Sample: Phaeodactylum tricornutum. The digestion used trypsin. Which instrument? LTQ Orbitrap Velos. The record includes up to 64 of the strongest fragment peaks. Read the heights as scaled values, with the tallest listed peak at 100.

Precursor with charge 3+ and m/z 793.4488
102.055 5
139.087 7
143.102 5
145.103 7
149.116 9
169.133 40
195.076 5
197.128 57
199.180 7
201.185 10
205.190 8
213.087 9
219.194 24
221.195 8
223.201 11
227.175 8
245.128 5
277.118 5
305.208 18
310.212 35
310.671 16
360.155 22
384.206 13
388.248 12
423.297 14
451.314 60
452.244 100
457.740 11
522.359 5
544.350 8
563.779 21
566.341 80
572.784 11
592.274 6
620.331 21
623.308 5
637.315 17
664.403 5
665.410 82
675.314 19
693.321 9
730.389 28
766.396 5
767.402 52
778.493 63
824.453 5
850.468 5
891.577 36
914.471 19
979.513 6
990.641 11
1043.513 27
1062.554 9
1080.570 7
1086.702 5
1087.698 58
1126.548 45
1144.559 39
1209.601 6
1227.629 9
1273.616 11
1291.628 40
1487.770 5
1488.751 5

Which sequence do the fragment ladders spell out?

The precursor ion (m/z 793.4488, charge 3+) has a neutral mass of 2377.325 Da.

The y ions, taken from the C-terminus, build up from water plus a proton (19.018):
y1 451.314: +432.296 = K(+304.21)
y2 566.341: +115.027 = D
y3 665.410: +99.069 = V
y4 778.493: +113.083 = L/I
y5 891.577: +113.084 = L/I
y6 990.641: +99.064 = V
y7 1087.698: +97.057 = P
Going from the last y ion to the whole peptide (MH+): 1290.63 = an open gap

b series | from N-terminus | start H+ (1.007):
b1 452.244: +451.237 = M(+15.99) with the terminal +304.21
b3 620.331: +168.087 = maybe A + P; order not shown
b4 767.402: +147.071 = F
b5 914.471: +147.069 = F
b6 1043.513: +129.042 = E
b7 1144.559: +101.046 = T
b8 1291.628: +147.069 = F

Result: [+304.2054]-M[+15.9949](168.087 Da)FFETFPVLLVDK[+304.2054], incomplete where a mass is shown. L = Leu or Ile.

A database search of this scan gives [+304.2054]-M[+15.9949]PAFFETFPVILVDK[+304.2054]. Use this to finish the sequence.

168.087: PA, 168.090 by calculation
Total: 2377.322 Da calculated, 2377.325 Da from the precursor.

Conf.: very high
Fragment ions:
Imm-E: 102.055
int(PV-CO): 169.133
int(PV): 197.128
int(IL-CO): 199.180
int(IL): 227.175
int(FP): 245.128
int(FE): 277.118
int(PVI): 310.212
int(PVIL): 423.297
y1: 451.314
b1: 452.244
int(PVILV): 522.359
y7^2: 544.350
y2: 566.341
int(PAFFE): 592.274
b3: 620.331
y3: 665.410
int(PAFFET): 693.321
b4: 767.402
y4: 778.493
b5-CH4SO: 850.468
y5: 891.577
b5: 914.471
b6-CH4SO: 979.513
y6: 990.641
b6: 1043.513
y7: 1087.698
b7-H2O: 1126.548
b7: 1144.559
b8-CH4SO: 1227.629
b8-H2O: 1273.616
b8: 1291.628